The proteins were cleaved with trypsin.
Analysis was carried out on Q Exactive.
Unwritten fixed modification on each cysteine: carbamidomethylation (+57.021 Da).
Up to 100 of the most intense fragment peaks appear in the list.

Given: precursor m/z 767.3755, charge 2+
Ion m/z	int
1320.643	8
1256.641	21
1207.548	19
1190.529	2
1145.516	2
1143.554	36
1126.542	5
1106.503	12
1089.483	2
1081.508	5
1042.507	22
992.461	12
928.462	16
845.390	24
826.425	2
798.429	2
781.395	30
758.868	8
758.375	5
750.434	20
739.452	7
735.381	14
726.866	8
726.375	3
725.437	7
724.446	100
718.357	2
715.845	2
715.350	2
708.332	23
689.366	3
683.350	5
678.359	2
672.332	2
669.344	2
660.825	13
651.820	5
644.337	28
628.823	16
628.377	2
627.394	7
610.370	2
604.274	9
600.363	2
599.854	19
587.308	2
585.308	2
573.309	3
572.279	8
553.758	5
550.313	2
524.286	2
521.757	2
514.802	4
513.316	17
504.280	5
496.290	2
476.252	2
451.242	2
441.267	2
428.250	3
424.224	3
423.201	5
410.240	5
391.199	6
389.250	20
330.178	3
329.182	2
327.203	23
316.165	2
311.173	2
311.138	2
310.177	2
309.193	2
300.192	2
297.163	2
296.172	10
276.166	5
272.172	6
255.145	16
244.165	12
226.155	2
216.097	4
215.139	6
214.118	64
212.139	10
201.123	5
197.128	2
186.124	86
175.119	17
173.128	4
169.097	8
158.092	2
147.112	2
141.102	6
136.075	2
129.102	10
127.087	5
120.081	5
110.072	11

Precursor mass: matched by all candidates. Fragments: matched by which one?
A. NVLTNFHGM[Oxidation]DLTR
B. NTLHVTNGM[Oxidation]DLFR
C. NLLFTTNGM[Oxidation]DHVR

Select A (NVLTNFHGM[Oxidation]DLTR).

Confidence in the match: confident
Annotation:
- y1 +R, 175.119
- y2 +T, 276.166
- y3 +L, 389.250
- y4 +D, 504.280
- y6 +GM[Oxidation], 708.332
- y7 +H, 845.390
- y7^2+, 423.201
- y8 +F, 992.461
- y9 +N, 1106.503
- y9^2+, 553.758
- y10 +T, 1207.548
- y10^2+, 604.274
- y11 +L, 1320.643
- y11^2+, 660.825
- b2 +NV, 214.118
- b3 +L, 327.203
- b4 +T, 428.250
- b6 +NF, 689.366
- b7 +H, 826.425
- b10 +GM[Oxidation]D, 1145.516
- y1-NH3, 158.092
- y6-CH4SO, 644.337
- y7-CH4SO, 781.395
- y7-CH4SO^2+, 391.199
- y8-CH4SO, 928.462
- y9-CH4SO, 1042.507
- y9-NH3, 1089.483
- y9-CH4SO^2+, 521.757
- y10-CH4SO, 1143.554
- y10-NH3, 1190.529
- y10-CH4SO^2+, 572.279
- y11-CH4SO, 1256.641
- y11-CH4SO^2+, 628.823
- y11-H2O^2+, 651.820
- b3-H2O, 309.193
- b3-NH3, 310.177
- b4-H2O, 410.240
- b5-H2O, 524.286
- b6-NH3, 672.332
- b10-CH4SO, 1081.508
- a2, 186.124
- a7, 798.429
- parent-CH4SO^2+, 735.381
- parent-H2O^2+, 758.375
- parent-NH3^2+, 758.868
- int LT-H2O, 197.128
- int LT, 215.139
- int TN, 216.097
- int LTN-H2O, 311.173
- int LTN, 329.182
- int LTNF, 476.252
- H immonium, 110.072
- F immonium, 120.081